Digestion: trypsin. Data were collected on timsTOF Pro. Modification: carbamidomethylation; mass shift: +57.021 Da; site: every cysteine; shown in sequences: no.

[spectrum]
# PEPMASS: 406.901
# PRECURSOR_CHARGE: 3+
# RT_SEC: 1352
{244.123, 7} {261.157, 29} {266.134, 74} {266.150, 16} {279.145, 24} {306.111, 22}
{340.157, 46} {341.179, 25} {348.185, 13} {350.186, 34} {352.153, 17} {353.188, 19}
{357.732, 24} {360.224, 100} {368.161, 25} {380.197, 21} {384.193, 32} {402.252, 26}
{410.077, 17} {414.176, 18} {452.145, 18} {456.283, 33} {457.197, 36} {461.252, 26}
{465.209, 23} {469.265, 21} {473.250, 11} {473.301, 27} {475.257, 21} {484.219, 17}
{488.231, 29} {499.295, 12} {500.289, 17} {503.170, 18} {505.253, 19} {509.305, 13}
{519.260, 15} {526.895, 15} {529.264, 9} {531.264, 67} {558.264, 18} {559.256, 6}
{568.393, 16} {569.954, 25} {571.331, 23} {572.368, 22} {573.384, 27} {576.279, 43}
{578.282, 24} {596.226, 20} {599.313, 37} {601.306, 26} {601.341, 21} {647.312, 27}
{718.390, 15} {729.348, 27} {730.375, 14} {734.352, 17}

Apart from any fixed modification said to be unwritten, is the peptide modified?
No, there is none to report.

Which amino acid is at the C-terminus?
Lysine, K.

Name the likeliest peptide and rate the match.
{"FDKNAAVIVNK": "99%"}

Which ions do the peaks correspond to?
b4-H2O++ = 244.12, y2 = 261.16, y7++ = 357.73, y3 = 360.22, y4-NH3 = 456.28, y4 = 473.30, b5-H2O = 558.26, b5-NH3 = 559.26, y5 = 572.37, b5 = 576.28, b6 = 647.31, b7-NH3 = 729.35

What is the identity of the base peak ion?
m/z 360.224 is labelled y3, which refers to the last 3 residues (VNK), charge 1+.

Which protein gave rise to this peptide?
Large ribosomal subunit protein uL14 (rplN, B8H4E4), residues 79 to 89.